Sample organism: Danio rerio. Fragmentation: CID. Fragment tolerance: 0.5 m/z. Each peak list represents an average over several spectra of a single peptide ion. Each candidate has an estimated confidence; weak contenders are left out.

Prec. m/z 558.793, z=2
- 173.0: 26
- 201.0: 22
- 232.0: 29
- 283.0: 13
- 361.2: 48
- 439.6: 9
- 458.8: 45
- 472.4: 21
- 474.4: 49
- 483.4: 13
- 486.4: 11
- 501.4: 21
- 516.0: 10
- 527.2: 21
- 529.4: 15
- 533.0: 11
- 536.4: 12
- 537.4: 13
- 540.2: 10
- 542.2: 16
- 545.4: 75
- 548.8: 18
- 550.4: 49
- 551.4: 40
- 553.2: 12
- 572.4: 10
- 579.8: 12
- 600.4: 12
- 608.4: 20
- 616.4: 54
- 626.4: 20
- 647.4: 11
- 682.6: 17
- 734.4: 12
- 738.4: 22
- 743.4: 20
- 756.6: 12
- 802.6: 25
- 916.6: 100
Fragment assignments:
mz,ion
232.0,y2+ +GR
361.2,y3+ +E
474.4,y4+ +L
545.4,y5+ +A
616.4,y6+ +A
802.6,y7+ +W
916.6,y8+ +N
458.8,y8++
201.0,b2+ +TV
501.4,b4+ +NW
572.4,b5+ +A
756.6,b7+ +AL
483.4,b4-H2O+
626.4,b6-NH3+
738.4,b7-H2O+
Proposed sequence: TVNWAALEGR (high)
Elemental formula: C49H77N15O15
Monoisotopic mass: 1115.5724 Da
Residues whose order the peaks leave open: T1-V2, G9-R10